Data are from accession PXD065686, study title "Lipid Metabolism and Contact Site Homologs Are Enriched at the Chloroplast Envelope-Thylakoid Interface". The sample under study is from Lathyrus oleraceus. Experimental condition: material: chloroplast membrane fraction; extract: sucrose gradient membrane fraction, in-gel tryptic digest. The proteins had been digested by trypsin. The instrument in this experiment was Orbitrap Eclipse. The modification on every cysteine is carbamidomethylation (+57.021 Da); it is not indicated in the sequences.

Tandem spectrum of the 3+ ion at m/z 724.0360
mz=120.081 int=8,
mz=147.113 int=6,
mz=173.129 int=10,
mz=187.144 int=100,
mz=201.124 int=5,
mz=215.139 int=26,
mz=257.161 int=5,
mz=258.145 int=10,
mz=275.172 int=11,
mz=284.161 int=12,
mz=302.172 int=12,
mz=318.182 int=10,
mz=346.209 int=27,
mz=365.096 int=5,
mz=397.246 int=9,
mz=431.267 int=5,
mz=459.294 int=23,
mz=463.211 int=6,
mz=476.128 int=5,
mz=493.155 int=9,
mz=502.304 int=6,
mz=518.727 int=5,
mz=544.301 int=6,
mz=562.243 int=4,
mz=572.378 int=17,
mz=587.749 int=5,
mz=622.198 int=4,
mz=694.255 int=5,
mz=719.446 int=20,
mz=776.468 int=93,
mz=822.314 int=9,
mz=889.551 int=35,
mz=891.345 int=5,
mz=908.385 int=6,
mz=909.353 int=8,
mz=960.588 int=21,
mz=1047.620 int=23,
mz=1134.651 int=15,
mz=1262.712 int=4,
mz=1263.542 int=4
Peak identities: {"a2+": 187.144, "y7+": 776.468, "y8+": 889.551, "y3+": 346.209, "b2+": 215.139, "y10+": 1047.620, "y4+": 459.294, "y9+": 960.588, "y6+": 719.446, "y5+": 572.378, "y11+": 1134.651, "b3-H2O+": 284.161, "b3+": 302.172, "y2+": 275.172, "int. IS-CO": 173.129, "y2-NH3+": 258.145, "int. LGF": 318.182, "int. CGM(ox)Q": 493.155, "b4-H2O+": 397.246, "immonium F": 120.081, "b5+": 544.301, "b8+": 908.385, "y1+": 147.113, "y2-H2O+": 257.161, "int. LGFL": 431.267, "int. IS": 201.124, "int. CGM(ox)": 365.096, "y12+": 1262.712, "b12-H2O+": 1263.542}
Candidate sequences:
* TISIECGM(ox)QSSALGFLLAQK - 99%
Modified residues: oxidation on M8
Formula: C93H156N24O31S2
Monoisotopic mass: 2169.0810 Da
Precursor mass error: +2.4 ppm
Explained intensity: 90%
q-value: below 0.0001
Protein match: Sodium/pyruvate cotransporter bass2 (KIW84_041444, A0A9D5ALA9)
Position in protein: 353-372
Taxon: Pisum sativum
Precursor neutral mass: 2169.086 Da